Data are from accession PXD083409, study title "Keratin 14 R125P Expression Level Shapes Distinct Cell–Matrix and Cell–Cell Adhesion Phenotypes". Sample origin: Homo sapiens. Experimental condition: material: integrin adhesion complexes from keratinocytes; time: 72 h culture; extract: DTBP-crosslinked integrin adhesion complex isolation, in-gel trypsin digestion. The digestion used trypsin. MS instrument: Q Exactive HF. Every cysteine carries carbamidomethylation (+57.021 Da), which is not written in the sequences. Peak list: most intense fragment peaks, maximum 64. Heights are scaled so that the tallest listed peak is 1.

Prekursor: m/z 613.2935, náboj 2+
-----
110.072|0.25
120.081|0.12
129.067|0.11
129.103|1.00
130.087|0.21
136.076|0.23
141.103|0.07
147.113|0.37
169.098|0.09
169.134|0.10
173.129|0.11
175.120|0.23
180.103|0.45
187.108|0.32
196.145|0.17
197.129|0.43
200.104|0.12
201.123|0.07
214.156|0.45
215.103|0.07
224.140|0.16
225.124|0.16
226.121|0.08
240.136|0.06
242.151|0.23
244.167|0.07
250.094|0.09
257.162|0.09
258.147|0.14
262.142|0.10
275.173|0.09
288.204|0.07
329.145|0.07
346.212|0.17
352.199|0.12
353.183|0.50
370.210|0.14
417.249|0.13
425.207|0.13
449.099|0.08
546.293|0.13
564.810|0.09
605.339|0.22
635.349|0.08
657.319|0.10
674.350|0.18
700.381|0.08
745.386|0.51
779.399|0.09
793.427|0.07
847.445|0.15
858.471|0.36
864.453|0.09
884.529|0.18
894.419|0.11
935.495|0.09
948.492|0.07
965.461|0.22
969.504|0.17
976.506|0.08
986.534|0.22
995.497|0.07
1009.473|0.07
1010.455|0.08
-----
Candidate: IM[Oxidation]ADSGPIYDK, 0.99
Modified residues: oxidation on M2
Chemical formula: C53H84N12O19S
Error: +2.3 ppm
Explained intensity: 28%
Backbone bonds with an ion: 7 of 10
Source protein: Thrombospondin-1 (THBS1, P07996)
Residues: 1131-1141
Species: Homo sapiens
Fragment matches:
129.103: y1-H2O
130.087: y1-NH3
136.076: Y immonium
147.113: y1
197.129: b2-CH4SO
262.142: y2
425.207: y3
635.349: y5
674.350: y6-H2O
779.399: y7
894.419: y8
965.461: y9